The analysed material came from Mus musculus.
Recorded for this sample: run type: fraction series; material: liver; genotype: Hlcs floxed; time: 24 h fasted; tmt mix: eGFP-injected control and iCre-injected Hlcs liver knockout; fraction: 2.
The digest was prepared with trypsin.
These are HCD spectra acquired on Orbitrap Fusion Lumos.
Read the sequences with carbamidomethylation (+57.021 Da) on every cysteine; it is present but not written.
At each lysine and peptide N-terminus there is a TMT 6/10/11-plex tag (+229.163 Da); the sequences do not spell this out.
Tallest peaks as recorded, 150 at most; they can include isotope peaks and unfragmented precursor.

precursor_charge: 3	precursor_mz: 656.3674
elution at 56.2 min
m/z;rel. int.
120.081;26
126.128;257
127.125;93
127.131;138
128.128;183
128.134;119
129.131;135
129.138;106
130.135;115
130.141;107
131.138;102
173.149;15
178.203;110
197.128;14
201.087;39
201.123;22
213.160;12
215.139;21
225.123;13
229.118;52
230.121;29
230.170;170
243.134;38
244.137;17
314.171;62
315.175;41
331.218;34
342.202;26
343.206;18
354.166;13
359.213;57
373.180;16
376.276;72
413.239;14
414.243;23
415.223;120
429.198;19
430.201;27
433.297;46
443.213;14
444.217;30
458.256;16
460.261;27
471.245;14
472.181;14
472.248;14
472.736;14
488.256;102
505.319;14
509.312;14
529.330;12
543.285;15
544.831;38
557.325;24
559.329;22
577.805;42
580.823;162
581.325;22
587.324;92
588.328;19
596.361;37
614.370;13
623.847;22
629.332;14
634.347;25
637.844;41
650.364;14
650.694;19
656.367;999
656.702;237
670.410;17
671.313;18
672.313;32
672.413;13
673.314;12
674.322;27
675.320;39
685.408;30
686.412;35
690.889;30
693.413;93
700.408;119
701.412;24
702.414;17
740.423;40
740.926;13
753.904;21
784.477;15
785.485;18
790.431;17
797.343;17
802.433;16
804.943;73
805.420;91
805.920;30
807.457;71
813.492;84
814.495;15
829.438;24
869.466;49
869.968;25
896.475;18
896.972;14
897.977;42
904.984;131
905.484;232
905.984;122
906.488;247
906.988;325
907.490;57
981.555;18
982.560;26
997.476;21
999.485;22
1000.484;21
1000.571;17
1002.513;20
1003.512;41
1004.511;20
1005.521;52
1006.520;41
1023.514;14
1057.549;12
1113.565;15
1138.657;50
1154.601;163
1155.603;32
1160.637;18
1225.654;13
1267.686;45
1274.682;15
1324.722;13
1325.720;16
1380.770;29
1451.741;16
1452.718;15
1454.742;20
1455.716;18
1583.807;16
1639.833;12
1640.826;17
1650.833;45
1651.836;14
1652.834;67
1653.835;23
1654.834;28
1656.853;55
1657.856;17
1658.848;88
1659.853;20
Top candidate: EEVLLPLDNPYGK and a sodium ion in place of a proton (+21.982 Da), position not fixed by the fragments
Confidence: 90%
Protein: Uricase (Uox, P25688); Residues: 278-290; Species: Mus musculus
Peaks accounted for: [(126.13, "reporter"), (127.13, "reporter"), (127.13, "reporter"), (128.13, "reporter"), (128.13, "reporter"), (129.13, "reporter"), (129.14, "reporter"), (130.14, "reporter"), (130.14, "reporter"), (131.14, "reporter"), (230.17, "intact tag"), (331.22, "a1"), (342.20, "int EVL"), (359.21, "b1"), (376.28, "y1"), (433.30, "y2"), (460.26, "a2"), (472.74, "y6^2"), (488.26, "b2"), (559.33, "a3"), (577.81, "y8^2"), (587.32, "b3"), (588.33, "b3 M+1"), (596.36, "y3"), (634.35, "y9^2"), (650.36, "precursor-H2O^3"), (650.69, "precursor-NH3^3"), (656.37, "precursor^3"), (656.70, "precursor^3 M+1"), (672.41, "a4"), (690.89, "y10^2"), (693.41, "y4"), (700.41, "b4"), (701.41, "b4 M+1"), (702.41, "b4 M+2"), (740.42, "y11^2"), (740.93, "y11^2 M+1"), (790.43, "y5-NH3"), (804.94, "y12^2"), (807.46, "y5"), (813.49, "b5"), (814.50, "b5 M+1"), (1057.55, "y7"), (1154.60, "y8"), (1155.60, "y8 M+1"), (1160.64, "b8"), (1267.69, "y9"), (1274.68, "b9"), (1380.77, "y10")]